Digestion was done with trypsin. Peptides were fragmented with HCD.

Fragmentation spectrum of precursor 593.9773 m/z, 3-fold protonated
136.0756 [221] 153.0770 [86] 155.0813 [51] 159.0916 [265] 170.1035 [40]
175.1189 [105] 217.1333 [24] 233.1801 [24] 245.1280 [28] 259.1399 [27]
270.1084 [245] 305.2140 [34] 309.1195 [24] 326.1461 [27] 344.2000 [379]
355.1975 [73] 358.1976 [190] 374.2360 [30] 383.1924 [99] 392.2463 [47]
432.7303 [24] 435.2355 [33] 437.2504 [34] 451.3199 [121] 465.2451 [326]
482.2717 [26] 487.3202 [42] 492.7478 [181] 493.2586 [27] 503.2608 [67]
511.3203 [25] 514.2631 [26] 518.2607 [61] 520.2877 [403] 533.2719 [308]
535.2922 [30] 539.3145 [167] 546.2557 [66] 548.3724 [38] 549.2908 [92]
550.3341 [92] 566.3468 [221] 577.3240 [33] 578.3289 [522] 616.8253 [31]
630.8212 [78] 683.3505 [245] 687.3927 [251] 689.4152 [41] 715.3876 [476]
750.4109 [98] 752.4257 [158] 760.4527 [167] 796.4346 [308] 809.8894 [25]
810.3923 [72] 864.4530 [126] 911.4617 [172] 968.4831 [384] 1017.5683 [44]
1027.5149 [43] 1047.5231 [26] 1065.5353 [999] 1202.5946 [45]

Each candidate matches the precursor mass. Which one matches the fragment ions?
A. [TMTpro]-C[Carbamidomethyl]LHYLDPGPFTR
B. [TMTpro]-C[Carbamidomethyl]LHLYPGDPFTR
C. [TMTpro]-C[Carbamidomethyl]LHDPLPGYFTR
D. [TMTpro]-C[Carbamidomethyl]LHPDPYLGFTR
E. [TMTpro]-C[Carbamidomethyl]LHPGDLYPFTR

E ([TMTpro]-C[Carbamidomethyl]LHPGDLYPFTR). The number of matched b and y ions is 10 for A, 10 for B, 8 for C, 9 for D and 17 for E.

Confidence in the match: 0.99
Interpreted peaks:
imm(Y)	136.0756
internal-PG	155.0813
y1+	175.1189
internal-PF-CO	217.1333
internal-PF	245.1280
y2-NH3+	259.1399
internal-PGD	270.1084
cleaved tag	305.2140
b3++	358.1976
internal-PGDL	383.1924
b5++	435.2355
a1+	437.2504
b1+	465.2451
b6++	492.7478
y4-NH3+	503.2608
y4+	520.2877
y9++	533.2719
internal-PGDLY	546.2557
b7++	549.2908
a2+	550.3341
b2+	578.3289
b8++	630.8212
y5+	683.3505
a3+	687.3927
b3+	715.3876
y6+	796.4346
y7+	911.4617
y8+	968.4831
y9-H2O+	1047.5231
y9+	1065.5353
y10+	1202.5946